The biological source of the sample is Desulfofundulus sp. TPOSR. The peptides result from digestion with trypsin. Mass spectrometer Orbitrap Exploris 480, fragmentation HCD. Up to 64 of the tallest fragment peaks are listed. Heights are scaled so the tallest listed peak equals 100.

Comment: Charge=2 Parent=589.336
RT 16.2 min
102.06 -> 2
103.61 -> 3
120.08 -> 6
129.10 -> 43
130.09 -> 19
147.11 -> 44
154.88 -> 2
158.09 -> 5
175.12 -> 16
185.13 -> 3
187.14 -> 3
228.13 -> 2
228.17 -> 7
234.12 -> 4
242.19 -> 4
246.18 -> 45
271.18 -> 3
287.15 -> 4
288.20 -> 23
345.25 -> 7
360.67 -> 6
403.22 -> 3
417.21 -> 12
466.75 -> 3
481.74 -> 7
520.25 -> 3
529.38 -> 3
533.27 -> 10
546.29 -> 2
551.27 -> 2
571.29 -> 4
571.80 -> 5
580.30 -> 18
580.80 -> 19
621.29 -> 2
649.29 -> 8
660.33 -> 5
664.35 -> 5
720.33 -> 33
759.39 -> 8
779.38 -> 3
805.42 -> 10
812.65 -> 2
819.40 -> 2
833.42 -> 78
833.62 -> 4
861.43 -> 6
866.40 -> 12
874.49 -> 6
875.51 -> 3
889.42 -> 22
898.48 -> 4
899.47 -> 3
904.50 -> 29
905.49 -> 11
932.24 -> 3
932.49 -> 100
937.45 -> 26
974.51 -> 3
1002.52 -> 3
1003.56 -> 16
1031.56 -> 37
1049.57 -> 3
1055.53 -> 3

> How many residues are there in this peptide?
10 residues.

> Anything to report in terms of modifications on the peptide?
Nope.

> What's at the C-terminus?
Lysine, i.e. K.

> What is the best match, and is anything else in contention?
FRSEEALVVK (0.99)

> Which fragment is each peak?
immonium E	102.06
immonium F	120.08
y1-H2O	129.10
y1-NH3	130.09
y1	147.11
int(AL)	185.13
y2-H2O	228.17
y2	246.18
b2-NH3	287.15
y3	345.25
b6^2	360.67
b7^2	417.21
b8^2	466.75
b4	520.25
y5	529.38
b5	649.29
b6	720.33
a7	805.42
b7	833.42
y8	874.49
a8	904.50
b8	932.49
a9	1003.56
b9	1031.56

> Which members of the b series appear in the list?
b4, b5, b6, b7, b8 and b9.

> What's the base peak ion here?
For m/z 932.49, the assignment is b8: the first 8 residues (FRSEEALV), charge 1+.

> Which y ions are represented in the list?
y1, y2, y3, y5 and y8.